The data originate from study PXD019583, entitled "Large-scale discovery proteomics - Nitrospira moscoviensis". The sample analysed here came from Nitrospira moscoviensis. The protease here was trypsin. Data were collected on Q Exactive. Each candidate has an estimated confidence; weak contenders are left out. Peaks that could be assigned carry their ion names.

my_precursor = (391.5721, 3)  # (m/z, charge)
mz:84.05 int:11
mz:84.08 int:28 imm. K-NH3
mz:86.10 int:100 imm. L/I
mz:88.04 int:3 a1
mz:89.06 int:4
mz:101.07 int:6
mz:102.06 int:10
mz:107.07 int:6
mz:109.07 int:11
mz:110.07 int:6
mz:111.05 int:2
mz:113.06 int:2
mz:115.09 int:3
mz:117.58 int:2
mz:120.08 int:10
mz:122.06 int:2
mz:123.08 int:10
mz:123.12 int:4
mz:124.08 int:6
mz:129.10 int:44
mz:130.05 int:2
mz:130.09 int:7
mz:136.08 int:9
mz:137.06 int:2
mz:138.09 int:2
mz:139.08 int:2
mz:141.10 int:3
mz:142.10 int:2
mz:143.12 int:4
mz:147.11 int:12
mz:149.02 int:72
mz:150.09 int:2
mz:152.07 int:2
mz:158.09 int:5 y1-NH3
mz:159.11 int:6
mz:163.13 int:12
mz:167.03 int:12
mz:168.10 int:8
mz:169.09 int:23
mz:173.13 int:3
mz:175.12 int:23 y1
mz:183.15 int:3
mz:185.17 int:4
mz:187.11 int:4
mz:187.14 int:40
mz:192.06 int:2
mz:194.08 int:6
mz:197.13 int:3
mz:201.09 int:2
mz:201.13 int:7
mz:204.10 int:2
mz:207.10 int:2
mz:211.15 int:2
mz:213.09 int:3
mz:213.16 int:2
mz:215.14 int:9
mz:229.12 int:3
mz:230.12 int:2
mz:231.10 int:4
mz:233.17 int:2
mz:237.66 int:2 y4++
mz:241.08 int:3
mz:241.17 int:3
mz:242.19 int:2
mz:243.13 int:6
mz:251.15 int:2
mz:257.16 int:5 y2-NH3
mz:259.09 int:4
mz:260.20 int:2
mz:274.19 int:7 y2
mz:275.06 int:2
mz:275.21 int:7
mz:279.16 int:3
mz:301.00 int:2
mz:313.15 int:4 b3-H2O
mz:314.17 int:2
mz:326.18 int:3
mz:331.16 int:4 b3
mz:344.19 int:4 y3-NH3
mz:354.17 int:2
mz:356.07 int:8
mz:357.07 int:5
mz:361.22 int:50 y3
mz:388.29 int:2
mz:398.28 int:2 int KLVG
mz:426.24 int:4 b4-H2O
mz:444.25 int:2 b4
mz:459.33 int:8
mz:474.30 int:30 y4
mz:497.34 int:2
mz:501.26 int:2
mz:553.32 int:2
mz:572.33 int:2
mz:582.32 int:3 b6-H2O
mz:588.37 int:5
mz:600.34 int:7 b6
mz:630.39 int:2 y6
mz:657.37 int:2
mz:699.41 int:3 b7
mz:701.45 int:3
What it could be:
  DSKLVGVISVR	secure, 99%
Mods: none
Monoisotopic mass: 1171.6925 Da
Error: +1.7 ppm
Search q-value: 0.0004
Protein's organism: Nitrospira moscoviensis
Residues the ladder does not order: D1-K3